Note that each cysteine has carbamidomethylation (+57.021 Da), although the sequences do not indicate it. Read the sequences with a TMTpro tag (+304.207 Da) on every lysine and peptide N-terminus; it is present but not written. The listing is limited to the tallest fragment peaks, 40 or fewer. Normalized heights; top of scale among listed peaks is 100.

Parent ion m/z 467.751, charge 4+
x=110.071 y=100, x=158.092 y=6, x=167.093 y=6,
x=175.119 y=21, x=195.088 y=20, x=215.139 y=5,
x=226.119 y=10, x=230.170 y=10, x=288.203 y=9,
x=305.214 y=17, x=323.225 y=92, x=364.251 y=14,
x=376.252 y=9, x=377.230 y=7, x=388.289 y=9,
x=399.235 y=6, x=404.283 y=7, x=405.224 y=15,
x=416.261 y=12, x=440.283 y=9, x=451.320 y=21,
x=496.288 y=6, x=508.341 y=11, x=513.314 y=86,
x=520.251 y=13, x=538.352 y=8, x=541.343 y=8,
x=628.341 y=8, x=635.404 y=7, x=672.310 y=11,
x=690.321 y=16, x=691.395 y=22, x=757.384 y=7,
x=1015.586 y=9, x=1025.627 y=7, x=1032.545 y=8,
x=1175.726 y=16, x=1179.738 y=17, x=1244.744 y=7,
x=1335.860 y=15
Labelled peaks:
* 175.119 = y1 +R
* 288.203 = y2 +L
* 416.261 = y3 +Q
* 513.314 = y4 +P
* 628.341 = y5 +D
* 757.384 = y6 +E
* 158.092 = y1-17
* 399.235 = y3-17
* 496.288 = y4-17
* 110.071 = immonium H
* 305.214 = whole tag
Putative peptide: HGPLDTSVEDPQLR
Estimated probability: 0.90
Competing matches: n/a
Mods: only the fixed ones; Monoisotopic mass: 1866.9760 Da; Matched intensity: 40%; Bonds covered: 6 of 13; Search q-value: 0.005; Protein match: Arf-GAP with GTPase, ANK repeat and PH domain-containing protein 2 (Agap2, Q8CGU4); Position in protein: 1073-1086

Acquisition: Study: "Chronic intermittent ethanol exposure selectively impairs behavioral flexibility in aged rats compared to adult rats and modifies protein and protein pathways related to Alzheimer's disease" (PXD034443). The specimen is from Rattus norvegicus. Sample conditions: material: hippocampus; time: young adult (8 weeks old at start); tmt mix: ethanol gavage and water gavage rats; fraction: 13. Enzymatic digestion was performed using trypsin. MS/MS acquired on Q Exactive HF.